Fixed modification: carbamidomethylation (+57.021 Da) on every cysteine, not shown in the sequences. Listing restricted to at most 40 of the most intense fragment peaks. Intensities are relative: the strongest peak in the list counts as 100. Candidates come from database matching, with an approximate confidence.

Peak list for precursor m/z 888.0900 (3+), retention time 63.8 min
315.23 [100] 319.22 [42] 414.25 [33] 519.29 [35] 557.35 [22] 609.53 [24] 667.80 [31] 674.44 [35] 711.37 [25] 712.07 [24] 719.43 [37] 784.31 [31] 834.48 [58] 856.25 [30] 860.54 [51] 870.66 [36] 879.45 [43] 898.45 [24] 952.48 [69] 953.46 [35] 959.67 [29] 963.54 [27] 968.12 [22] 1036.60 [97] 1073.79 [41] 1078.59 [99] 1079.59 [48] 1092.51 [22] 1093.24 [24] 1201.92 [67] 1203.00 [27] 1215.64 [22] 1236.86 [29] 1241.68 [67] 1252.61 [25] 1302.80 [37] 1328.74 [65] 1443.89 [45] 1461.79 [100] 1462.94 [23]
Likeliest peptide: YDSILGRFPGEVSYDEDSITVDGK [very likely, 90%]
Chemical formula: C117H176N28O43 | Precursor mass error: +1.3 ppm | Matched intensity: 42% | Backbone bonds with an ion: 10 of 23 | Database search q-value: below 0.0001 | Protein: Glyceraldehyde-3-phosphate dehydrogenase (H641_06730, U1EWK7) | Position in protein: 48-71 | Organism: Cutibacterium granulosum | Observed mass: 2661.248 Da
Assigned peaks: 319.22: y3 | 519.29: y5 | 609.53: b11-H2O^2 | 667.80: b12^2 | 711.37: b13^2 | 719.43: y7 | 834.48: y8 | 856.25: y16^2 | 952.48: b8 | 953.46: b8 iso1 | 963.54: y9 | 1078.59: y10 | 1079.59: y10 iso1 | 1092.51: y20^2 | 1241.68: y11 | 1328.74: y12

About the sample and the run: Species: Cutibacterium granulosum DSM 20700. Proteolytic enzyme: trypsin. Fragmentation was carried out by CID, with Orbitrap Fusion Lumos as the instrument. Expect fragment mass errors of up to 0.5 m/z.